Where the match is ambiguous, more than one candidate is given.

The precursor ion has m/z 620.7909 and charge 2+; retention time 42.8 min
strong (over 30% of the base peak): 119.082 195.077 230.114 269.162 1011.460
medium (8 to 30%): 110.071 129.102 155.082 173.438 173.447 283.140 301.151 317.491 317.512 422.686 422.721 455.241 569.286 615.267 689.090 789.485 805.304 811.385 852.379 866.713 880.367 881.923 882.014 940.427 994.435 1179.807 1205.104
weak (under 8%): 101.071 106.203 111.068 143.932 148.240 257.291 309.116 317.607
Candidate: TQAENQNWHL
P(correct): 0.99
PTMs: none; Chemical formula: C53H77N17O18; Theoretical neutral mass: 1239.5632 Da; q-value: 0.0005; Protein: Testin (TES, Q9UGI8); Species: Homo sapiens; Measured neutral mass: 1239.567 Da
Marked peaks:
269.162 → y2
455.241 → y3
569.286 → y4
811.385 → y6
940.427 → y7
1011.460 → y8
230.114 → b2
301.151 → b3
994.435 → y8-NH3
283.140 → b3-H2O
101.071 → immonium Q
110.071 → immonium H

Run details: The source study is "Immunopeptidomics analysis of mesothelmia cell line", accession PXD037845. The sample material stems from Homo sapiens. The peptides were not produced by a protease digestion step. The mass spectrometer used for acquisition was Orbitrap Fusion.